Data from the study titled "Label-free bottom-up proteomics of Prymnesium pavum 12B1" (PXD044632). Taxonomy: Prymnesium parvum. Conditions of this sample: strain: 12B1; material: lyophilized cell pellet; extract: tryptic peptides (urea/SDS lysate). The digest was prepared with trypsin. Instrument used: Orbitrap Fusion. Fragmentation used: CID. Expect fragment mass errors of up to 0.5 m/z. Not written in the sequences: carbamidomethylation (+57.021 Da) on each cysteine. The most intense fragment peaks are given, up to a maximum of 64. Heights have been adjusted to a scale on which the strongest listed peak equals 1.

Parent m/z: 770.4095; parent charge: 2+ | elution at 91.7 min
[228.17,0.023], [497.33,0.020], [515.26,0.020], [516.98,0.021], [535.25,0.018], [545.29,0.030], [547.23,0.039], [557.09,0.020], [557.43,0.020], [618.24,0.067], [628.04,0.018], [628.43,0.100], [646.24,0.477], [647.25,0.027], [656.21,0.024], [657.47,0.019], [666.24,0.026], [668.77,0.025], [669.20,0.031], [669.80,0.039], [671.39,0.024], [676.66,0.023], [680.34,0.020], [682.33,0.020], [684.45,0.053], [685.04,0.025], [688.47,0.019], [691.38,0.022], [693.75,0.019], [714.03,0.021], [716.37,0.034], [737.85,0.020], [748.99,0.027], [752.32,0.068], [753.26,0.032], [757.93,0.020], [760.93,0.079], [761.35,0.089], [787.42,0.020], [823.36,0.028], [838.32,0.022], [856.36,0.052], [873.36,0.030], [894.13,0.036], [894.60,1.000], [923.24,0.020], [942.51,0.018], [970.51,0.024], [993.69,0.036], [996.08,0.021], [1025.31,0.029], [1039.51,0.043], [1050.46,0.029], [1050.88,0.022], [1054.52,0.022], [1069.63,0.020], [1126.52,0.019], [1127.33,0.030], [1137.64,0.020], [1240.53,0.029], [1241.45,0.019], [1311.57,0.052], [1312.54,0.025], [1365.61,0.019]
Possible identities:
#1 AMEASGVPLPAELVR | 99%
Chemical formula: C67H114N18O21S
Calculated mass: 1538.8127 Da
Precursor error: -5.3 ppm
Intensity explained: 59%
Cleavages seen: 4 of 14
Species: Prymnesium parvum
Residues the ladder does not order: A1-G6, P8-L9, P10-V14
Peak labels:
[228.17,0.023] "n/a", [497.33,0.020] "y9++", [515.26,0.020] "n/a", [516.98,0.021] "n/a", [535.25,0.018] "n/a", [545.29,0.030] "n/a", [547.23,0.039] "b6", [557.09,0.020] "n/a", [557.43,0.020] "n/a", [618.24,0.067] "a7", [628.04,0.018] "n/a", [628.43,0.100] "b7-H2O", [646.24,0.477] "b7", [647.25,0.027] "b7 13C", [656.21,0.024] "n/a", [657.47,0.019] "n/a", [666.24,0.026] "n/a", [668.77,0.025] "n/a", [669.20,0.031] "n/a", [669.80,0.039] "n/a", [671.39,0.024] "n/a", [676.66,0.023] "n/a", [680.34,0.020] "n/a", [682.33,0.020] "n/a", [684.45,0.053] "y6", [685.04,0.025] "n/a", [688.47,0.019] "n/a", [691.38,0.022] "n/a", [693.75,0.019] "n/a", [714.03,0.021] "n/a", [716.37,0.034] "n/a", [737.85,0.020] "n/a", [748.99,0.027] "n/a", [752.32,0.068] "n/a", [753.26,0.032] "n/a", [757.93,0.020] "n/a", [760.93,0.079] "n/a", [761.35,0.089] "precursor-H2O++", [787.42,0.020] "n/a", [823.36,0.028] "n/a", [838.32,0.022] "b9-H2O", [856.36,0.052] "b9", [873.36,0.030] "n/a", [894.13,0.036] "n/a", [894.60,1.000] "y8", [923.24,0.020] "n/a", [942.51,0.018] "n/a", [970.51,0.024] "n/a", [993.69,0.036] "y9", [996.08,0.021] "n/a", [1025.31,0.029] "n/a", [1039.51,0.043] "n/a", [1050.46,0.029] "n/a", [1050.88,0.022] "n/a", [1054.52,0.022] "n/a", [1069.63,0.020] "n/a", [1126.52,0.019] "n/a", [1127.33,0.030] "n/a", [1137.64,0.020] "n/a", [1240.53,0.029] "n/a", [1241.45,0.019] "n/a", [1311.57,0.052] "n/a", [1312.54,0.025] "n/a", [1365.61,0.019] "b14"